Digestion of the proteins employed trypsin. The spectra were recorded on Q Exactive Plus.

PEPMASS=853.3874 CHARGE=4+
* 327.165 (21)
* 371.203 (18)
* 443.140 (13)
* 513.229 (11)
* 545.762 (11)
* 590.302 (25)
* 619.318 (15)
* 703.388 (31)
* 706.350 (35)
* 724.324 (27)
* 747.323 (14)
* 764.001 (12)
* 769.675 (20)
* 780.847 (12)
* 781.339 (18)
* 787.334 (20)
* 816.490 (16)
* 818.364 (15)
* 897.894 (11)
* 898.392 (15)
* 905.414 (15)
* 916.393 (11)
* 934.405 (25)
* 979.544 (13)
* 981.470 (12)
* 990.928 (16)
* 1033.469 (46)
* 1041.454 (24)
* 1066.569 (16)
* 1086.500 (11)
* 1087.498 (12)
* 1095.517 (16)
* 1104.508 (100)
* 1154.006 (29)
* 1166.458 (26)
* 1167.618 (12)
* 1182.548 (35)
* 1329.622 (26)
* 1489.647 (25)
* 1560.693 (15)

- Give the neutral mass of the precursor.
  Mass (neutral) 3409.520 Da, computed as (m/z − 1.00728) × 4.

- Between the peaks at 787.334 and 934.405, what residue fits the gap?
  Peak-to-peak difference 147.071; matches phenylalanine (F), residue mass 147.068.

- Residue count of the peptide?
  30 residues.

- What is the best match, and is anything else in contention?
  1. AQFDSHTFVAPQTGEYAAC[+57.0215]FSNQFSTFSHK (confidence 99%)

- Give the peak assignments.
  int PQT 327.165
y(3) 371.203
int PQTGE 513.229
y(5) 619.318
y(6) 706.350
y(20)+++ 769.675
y(13)++ 780.847
b(7) 787.334
y(15)++ 897.894
y(15)++ isotope 898.392
b(8)-H2O 916.393
b(8) 934.405
y(8) 981.470
y(17)++ 990.928
b(9) 1033.469
b(19)++ 1041.454
b(10)-H2O 1086.500
b(10)-H2O isotope 1087.498
y(9) 1095.517
b(10) 1104.508
y(20)++ 1154.006
y(10) 1182.548
b(12) 1329.622
y(12) 1489.647
y(13) 1560.693
Probably mixed in: THGEGELPDDDPQTSYLISAWAR, 3+, precursor 853.40. Ions: y(5) 590.302, y(6) 703.388, b(7) 724.324, y(9) 1066.569, b(11) 1166.458, y(10) 1167.618